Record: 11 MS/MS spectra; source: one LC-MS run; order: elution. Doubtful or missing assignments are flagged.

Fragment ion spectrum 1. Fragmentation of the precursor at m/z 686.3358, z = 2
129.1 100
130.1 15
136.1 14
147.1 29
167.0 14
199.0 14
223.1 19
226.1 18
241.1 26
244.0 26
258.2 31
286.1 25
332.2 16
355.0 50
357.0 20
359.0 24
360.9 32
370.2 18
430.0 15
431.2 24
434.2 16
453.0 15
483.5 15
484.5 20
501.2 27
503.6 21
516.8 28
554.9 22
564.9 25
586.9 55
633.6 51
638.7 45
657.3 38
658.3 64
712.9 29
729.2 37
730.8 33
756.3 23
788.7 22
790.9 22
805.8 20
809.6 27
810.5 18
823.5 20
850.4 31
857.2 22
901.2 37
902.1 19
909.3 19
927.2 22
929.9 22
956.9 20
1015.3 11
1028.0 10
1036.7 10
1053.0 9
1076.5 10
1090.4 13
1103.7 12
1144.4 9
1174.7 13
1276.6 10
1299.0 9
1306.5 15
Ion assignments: y7 633.6, y8 730.8, b3 258.2
Matches:
1. ADATPWPAVGSGSR (low)

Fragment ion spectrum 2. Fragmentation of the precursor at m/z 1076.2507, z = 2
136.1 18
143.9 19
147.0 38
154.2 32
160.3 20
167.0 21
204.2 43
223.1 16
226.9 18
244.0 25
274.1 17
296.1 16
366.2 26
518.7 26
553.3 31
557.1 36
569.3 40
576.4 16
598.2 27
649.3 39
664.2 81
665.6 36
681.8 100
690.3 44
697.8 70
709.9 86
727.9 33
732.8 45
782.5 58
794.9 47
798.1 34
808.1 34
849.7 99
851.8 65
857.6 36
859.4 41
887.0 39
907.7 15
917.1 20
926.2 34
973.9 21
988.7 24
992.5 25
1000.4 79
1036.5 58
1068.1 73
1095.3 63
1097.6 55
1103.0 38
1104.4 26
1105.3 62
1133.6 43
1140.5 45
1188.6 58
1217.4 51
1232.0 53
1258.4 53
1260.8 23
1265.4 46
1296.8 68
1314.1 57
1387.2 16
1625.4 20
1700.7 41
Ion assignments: none made
Matches: unknown

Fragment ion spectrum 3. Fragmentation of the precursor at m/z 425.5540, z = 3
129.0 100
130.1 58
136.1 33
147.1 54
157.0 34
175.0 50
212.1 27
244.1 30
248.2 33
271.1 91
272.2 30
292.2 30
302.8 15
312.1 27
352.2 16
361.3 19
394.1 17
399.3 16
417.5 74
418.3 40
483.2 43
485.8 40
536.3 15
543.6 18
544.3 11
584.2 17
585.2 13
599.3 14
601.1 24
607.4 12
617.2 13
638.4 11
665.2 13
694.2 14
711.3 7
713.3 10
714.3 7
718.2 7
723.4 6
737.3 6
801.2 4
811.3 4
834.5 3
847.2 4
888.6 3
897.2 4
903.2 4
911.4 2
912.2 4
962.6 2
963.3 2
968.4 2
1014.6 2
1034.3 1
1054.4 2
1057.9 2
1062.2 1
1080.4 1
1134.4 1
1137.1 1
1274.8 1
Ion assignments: none made
Matches: unknown

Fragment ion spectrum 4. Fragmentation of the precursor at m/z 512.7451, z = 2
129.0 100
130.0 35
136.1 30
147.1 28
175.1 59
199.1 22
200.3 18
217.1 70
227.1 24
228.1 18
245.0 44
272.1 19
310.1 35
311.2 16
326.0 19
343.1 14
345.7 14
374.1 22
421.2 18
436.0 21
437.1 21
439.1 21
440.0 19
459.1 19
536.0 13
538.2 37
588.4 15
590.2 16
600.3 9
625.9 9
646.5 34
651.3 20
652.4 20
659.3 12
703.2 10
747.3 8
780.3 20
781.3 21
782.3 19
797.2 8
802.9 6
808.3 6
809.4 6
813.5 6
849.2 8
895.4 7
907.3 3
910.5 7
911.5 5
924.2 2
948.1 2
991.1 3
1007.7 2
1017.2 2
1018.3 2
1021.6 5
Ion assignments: y1 147.1, y2 310.1, y3 439.1, y4 538.2, y5 651.3, y6 780.3, b2 245.0, b3 374.1, y1-H2O 129.0, y3-H2O 421.2, b2-H2O 227.1, a2 217.1, immonium Y 136.1
Matches:
1. DEELVEYK (high)
Modifications: none; Monoisotopic mass: 1023.4761 Da; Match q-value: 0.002; From protein: Nucleoside diphosphate kinase A2 (P70011)

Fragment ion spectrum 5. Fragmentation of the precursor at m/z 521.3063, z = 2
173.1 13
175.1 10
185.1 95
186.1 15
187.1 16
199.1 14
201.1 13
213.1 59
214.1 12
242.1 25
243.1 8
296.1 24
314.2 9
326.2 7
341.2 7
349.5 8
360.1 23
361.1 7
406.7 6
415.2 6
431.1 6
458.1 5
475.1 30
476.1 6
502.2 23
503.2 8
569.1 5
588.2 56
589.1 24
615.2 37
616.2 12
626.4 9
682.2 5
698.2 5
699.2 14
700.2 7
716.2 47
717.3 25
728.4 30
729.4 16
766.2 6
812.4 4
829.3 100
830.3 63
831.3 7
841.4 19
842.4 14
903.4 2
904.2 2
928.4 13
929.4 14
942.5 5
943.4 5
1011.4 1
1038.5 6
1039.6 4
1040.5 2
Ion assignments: none made
Matches: no reliable match

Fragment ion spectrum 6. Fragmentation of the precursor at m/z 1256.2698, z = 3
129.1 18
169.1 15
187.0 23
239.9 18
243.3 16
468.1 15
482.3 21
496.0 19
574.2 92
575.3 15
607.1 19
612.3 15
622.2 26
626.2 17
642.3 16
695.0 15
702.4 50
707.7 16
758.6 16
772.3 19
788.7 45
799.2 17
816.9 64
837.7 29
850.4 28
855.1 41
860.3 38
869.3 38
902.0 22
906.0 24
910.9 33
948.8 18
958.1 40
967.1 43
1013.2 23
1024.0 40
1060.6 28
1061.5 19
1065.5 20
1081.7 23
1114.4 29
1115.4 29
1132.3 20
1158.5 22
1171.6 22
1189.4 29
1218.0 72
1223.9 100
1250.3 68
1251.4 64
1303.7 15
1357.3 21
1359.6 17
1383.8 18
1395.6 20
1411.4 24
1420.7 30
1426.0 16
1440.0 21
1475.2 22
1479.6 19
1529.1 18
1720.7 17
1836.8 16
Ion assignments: none made
Matches: not identified

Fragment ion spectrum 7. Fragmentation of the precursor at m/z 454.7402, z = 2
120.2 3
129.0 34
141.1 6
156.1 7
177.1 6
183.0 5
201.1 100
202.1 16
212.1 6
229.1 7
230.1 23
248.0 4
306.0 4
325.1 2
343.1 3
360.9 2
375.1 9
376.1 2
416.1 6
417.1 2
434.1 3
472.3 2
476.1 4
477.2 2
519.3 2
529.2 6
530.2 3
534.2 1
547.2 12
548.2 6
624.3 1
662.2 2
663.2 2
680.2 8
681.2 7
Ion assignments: y3 375.1, y4 476.1, y6 680.2, b5 534.2, a2 201.1, y3 isotope 376.1
Matches:
1. DIGFTKLD (low)

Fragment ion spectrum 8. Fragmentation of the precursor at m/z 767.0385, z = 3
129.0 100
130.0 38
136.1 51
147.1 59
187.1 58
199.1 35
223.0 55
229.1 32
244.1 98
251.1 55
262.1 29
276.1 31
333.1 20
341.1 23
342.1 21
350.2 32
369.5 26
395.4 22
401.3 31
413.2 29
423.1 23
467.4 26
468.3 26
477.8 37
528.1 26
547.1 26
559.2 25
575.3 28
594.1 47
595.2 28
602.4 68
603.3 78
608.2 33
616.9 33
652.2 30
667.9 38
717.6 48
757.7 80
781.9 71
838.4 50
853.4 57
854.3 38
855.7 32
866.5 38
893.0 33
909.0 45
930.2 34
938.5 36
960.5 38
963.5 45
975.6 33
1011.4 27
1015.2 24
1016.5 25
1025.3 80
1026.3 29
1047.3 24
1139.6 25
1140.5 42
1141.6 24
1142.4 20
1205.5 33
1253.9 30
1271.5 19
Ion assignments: none made
Matches: unidentified

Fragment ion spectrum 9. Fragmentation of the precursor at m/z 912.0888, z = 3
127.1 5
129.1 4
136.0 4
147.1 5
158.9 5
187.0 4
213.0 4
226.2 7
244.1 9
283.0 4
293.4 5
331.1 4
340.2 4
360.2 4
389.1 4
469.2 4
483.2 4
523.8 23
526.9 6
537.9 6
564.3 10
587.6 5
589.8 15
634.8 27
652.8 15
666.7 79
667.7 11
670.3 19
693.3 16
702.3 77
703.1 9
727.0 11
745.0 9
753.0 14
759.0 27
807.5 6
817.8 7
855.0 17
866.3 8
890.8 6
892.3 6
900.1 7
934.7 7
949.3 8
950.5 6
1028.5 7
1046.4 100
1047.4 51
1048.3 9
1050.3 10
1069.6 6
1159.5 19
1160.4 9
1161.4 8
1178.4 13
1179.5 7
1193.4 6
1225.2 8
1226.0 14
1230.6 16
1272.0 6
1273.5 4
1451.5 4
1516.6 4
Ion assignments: none made
Matches: unassigned

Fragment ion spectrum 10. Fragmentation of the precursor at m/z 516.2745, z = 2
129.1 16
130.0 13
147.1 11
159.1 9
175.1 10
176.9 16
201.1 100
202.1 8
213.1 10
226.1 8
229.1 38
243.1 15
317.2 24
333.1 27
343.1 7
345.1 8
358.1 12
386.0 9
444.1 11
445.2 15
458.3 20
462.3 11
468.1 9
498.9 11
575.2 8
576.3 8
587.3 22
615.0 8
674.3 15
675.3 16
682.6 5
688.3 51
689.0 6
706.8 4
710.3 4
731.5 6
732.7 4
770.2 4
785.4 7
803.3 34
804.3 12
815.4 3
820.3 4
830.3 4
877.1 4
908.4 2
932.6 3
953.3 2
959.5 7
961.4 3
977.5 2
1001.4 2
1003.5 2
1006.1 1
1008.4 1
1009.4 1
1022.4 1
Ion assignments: y1 147.1, y2 333.1, y3 462.3, y4 575.2, y5 674.3, y6 803.3, b2 229.1, b3 358.1, y1-H2O 129.1, y3-H2O 444.1, y3-NH3 445.2, y6-H2O 785.4, a2 201.1, immonium W 159.1, y6 isotope 804.3
Matches:
1. DLEVLEWK (high)
Modifications: none; Monoisotopic mass: 1030.5335 Da; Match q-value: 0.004

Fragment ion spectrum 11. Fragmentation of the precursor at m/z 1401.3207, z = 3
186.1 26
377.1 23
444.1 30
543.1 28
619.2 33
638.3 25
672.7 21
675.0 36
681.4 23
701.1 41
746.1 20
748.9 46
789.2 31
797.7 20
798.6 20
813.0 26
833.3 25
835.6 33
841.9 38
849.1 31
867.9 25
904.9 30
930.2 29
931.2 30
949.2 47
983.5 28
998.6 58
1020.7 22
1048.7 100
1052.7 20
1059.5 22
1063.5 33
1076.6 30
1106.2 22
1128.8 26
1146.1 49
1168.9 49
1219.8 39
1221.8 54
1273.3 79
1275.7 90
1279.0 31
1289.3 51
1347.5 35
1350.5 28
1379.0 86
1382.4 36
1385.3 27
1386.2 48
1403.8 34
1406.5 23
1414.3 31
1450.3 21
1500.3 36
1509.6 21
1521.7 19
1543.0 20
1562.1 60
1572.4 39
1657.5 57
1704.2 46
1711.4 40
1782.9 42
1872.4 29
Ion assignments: none made
Matches: none found

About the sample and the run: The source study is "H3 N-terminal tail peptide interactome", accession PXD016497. The sample comes from Xenopus laevis. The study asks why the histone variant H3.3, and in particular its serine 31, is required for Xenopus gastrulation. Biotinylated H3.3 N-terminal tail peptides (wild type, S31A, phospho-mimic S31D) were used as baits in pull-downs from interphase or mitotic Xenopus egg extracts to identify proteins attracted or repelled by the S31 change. The proteins were cleaved with trypsin. Instrument: Orbitrap Fusion; fragmentation: HCD. Fragment masses are of low resolution, good to about 0.5 m/z.